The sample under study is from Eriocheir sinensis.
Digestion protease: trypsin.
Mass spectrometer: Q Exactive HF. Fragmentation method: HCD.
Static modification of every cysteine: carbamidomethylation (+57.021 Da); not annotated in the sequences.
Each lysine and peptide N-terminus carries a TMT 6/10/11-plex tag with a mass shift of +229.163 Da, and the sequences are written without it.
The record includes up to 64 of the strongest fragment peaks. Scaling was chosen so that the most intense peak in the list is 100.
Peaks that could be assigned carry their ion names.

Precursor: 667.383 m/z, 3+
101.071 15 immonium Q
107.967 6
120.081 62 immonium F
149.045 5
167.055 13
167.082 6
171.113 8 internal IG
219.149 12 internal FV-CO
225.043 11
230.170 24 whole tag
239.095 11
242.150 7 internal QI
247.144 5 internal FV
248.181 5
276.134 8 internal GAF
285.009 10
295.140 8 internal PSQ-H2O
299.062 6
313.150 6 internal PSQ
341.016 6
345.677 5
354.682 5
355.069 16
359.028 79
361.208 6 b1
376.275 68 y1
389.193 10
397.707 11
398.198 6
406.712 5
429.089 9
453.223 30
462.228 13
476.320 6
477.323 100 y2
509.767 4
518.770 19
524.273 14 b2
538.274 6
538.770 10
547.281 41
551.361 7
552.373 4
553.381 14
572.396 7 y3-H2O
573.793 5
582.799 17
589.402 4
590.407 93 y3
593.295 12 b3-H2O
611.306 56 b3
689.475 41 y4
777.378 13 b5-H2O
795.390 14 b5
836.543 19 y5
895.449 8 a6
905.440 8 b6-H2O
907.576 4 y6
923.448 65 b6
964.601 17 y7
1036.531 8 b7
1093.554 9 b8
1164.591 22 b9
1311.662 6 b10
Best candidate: MYSPSQIGAFVLTK, probability 99%
PTMs: only the fixed ones | Chemical formula: C87[13C]8H152N18[15N]2O24S | Theoretical neutral mass: 1999.1218 Da | Bonds covered: 12 of 13 | Order not shown by the fragments: P4-S5